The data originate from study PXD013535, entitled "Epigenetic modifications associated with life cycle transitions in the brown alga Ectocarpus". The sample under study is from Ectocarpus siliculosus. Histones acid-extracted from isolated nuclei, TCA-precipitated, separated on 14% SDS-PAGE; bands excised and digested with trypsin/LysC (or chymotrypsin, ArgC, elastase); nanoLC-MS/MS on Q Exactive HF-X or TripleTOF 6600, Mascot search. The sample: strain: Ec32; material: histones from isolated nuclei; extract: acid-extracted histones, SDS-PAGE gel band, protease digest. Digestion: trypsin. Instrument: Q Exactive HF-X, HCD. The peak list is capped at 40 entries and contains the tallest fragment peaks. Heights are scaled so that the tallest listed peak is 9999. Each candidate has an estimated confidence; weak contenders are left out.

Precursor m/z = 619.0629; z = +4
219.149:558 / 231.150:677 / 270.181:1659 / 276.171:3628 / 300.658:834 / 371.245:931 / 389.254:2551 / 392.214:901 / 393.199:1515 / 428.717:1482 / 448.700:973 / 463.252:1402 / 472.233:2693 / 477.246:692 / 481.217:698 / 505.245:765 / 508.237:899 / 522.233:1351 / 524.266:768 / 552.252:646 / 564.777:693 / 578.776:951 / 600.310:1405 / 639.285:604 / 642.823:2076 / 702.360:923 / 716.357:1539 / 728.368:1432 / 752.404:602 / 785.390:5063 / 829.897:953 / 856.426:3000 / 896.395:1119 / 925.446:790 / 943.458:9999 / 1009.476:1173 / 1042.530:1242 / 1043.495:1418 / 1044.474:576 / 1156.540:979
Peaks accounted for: y4 at 392.214 | y5 at 463.252 | y6 at 600.310 | y6^2 at 300.658 | y8 at 728.368 | y9 at 785.390 | y9^2 at 393.199 | y10 at 856.426 | y10^2 at 428.717 | y11 at 943.458 | y11^2 at 472.233 | y12 at 1042.530 | b2 at 276.171 | b3 at 389.254 | b6 at 752.404 | b11^2 at 642.823 | b12^2 at 716.357 | y11-18 at 925.446 | b3-18 at 371.245 | int LPEH at 477.246
ID: FKLPEHLTM(ox)GNFVSAGGAHASGTK - 99%
Modifications: oxidation on M9; Elemental formula: C109H169N31O33S; Precursor mass error: +0.2 ppm; Intensity explained: 70%; Backbone bonds with an ion: 12 of 23; Source protein: Glycolate Oxidase (GOX, D8LDI6); Location: 197-220; Protein's organism: Ectocarpus siliculosus; Precursor neutral mass: 2472.222 Da; Order not shown by the fragments: F1-K2, P4-H6, L7-N11, G17-A18, S21-K24